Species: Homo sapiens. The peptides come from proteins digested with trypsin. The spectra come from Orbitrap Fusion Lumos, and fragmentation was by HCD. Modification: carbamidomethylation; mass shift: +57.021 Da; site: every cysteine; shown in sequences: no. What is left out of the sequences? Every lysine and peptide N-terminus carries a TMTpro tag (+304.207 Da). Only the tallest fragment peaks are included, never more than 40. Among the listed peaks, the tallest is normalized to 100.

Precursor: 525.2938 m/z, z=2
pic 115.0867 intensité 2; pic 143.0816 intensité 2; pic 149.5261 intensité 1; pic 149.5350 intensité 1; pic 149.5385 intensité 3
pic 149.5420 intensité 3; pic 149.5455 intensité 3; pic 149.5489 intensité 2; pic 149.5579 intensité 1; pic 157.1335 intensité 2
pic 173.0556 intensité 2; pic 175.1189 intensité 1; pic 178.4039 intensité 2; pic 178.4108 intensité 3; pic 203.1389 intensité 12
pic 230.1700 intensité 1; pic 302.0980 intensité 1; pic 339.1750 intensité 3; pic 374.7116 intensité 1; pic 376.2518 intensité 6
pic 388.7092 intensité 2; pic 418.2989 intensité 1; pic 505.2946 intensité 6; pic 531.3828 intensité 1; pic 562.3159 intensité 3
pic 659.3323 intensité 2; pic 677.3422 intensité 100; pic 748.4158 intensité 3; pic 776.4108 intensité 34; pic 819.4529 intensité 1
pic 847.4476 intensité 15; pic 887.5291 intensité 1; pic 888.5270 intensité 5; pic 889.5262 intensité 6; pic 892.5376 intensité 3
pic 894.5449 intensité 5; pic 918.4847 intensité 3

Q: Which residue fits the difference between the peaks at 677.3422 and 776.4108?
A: The gap comes to 99.0686. The residue that fits is valine (V), residue mass 99.0684.

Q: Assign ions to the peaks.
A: 203.1389 y2 +AL, 376.2518 b1 +A, 505.2946 b2 +E, 562.3159 b3 +G, 677.3422 b4 +D, 776.4108 b5 +V, 847.4476 b6 +A, 918.4847 b7 +A, 659.3323 b4-H2O, 748.4158 a5, 819.4529 a6, 115.0867 AA-CO internal, 143.0816 AA internal, 173.0556 GD internal, 302.0980 EGD internal

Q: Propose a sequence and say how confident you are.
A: {"AEGDVAAL": "99%"}

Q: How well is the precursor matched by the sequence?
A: With a calculated m/z of 525.2935, the error comes to +0.5 ppm.

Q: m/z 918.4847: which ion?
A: m/z 918.4847, ion b7, the first 7 residues (AEGDVAA), charge 1+.